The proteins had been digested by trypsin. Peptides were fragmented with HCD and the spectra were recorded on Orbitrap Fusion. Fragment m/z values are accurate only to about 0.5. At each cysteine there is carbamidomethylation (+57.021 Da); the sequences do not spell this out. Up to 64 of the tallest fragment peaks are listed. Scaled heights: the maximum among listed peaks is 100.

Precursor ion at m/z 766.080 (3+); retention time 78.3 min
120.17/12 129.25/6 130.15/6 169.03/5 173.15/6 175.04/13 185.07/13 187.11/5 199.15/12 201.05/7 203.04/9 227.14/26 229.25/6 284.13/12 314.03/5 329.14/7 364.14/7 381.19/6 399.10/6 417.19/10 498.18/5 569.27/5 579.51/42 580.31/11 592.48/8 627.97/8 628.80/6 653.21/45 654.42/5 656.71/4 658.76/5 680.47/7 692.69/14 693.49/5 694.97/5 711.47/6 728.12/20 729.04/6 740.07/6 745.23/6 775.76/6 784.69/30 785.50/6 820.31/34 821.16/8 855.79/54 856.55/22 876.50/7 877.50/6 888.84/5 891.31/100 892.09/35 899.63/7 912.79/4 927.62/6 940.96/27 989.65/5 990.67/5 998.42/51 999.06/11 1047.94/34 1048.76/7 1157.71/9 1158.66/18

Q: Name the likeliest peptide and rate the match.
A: {"TTVDVAAALAEAGARPLVATEGGR": "99%"}

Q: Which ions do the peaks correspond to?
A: {"175.04": "y1", "185.07": "b2-H2O", "203.04": "b2", "284.13": "b3-H2O", "399.10": "b4-H2O", "417.19": "b4", "498.18": "b5-H2O", "569.27": "b6-H2O", "592.48": "y12++", "627.97": "y13++", "692.69": "y14++ or y22-H2O+++", "728.12": "y15++", "784.69": "y16++", "820.31": "y17++", "855.79": "y18++", "891.31": "y19++", "899.63": "y9", "940.96": "y20++", "998.42": "y21++", "1047.94": "y22++"}

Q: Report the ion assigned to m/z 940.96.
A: Peak at m/z 940.96, assigned y20++: the last 20 residues (VAAALAEAGARPLVATEGGR), charge 2+.

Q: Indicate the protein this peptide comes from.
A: Glycosyltransferase family 4 protein (KEC54_09310, A0AAX3WNB9), residues 39 to 62.